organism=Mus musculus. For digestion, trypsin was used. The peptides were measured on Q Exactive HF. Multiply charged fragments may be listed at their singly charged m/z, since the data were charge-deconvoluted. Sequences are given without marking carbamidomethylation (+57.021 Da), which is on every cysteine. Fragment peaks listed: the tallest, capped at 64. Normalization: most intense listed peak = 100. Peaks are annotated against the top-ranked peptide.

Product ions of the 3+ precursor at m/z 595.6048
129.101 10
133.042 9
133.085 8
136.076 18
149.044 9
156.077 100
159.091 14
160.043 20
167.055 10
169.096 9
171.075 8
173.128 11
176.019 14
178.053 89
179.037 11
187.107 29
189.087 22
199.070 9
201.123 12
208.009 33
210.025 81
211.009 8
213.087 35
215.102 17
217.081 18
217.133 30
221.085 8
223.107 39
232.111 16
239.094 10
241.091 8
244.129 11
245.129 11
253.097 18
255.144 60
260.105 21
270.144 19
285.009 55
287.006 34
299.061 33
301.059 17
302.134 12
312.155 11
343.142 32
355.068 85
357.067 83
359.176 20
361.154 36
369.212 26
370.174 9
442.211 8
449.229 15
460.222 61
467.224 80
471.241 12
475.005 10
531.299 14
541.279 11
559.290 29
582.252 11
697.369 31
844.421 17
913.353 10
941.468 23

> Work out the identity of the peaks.
y1 = 156.077; y2 = 255.144; y3 = 370.174; y4 = 467.224; y5 = 582.252; y8 = 913.353; b2 = 201.123; b3 = 361.154; b4 = 460.222; b5 = 559.290; b3-H2O = 343.142; b4-H2O = 442.211; b5-H2O = 541.279; b9-H2O = 941.468; a2 = 173.128; a5 = 531.299; internal DVS = 302.134; internal PDV = 312.155; internal CVV = 359.176; imm(C(cam)) = 133.042

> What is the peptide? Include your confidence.
VTCVVVDVSEDDPDVH - 99%

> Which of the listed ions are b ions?
b2, b3, b4 and b5.

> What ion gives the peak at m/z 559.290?
m/z 559.290 represents b5, namely the first 5 residues (VTCVV), charge 1+.

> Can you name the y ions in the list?
y1, y2, y3, y4, y5 and y8.

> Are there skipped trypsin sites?
Zero.